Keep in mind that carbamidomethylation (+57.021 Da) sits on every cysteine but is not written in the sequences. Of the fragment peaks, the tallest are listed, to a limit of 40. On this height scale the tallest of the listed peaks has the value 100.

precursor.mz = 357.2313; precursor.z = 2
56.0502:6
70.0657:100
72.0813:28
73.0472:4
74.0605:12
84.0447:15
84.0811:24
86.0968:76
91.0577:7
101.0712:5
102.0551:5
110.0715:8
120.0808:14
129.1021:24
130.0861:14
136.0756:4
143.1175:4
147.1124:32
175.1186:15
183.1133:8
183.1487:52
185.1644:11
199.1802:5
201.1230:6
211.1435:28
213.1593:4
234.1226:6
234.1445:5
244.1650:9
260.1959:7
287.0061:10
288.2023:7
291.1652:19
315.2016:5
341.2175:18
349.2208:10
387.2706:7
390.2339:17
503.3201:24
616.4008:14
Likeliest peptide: PLIVGSK
Est. probability: 0.99
Other candidates: none found
Mods: none | Molecular formula: C33H60N8O9 | Calculated monoisotopic mass: 712.4483 Da | Mass error: -0.4 ppm | Intensity explained: 71% | Backbone bonds with an ion: 6 of 6 | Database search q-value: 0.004 | Source protein: Geranylgeranyl transferase type-2 subunit alpha (Rabggta, Q9JHK4) | Residues: 264-270 | Species: Mus musculus | Order not fixed by the main ion series: none
Marked peaks: 70.0657 (Imm-P) | 72.0813 (Imm-V) | 84.0811 (Imm-K-NH3) | 86.0968 (Imm-L/I) | 129.1021 (y1-H2O) | 130.0861 (y1-NH3) | 147.1124 (y1) | 183.1487 (a2) | 185.1644 (int. IV-CO) | 211.1435 (b2) | 213.1593 (int. IV) | 234.1445 (y2) | 291.1652 (y3) | 390.2339 (y4) | 503.3201 (y5) | 616.4008 (y6)

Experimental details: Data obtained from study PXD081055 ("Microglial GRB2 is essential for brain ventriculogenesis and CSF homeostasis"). The sample was obtained from Mus musculus. Conditions of this sample: material: whole brain; genotype: microglia-specific Grb2 knockout (Cx3cr1-Cre Grb2 fl/fl); health: hydrocephalus. The proteins underwent trypsin digestion. Acquisition: HCD on Q Exactive Plus.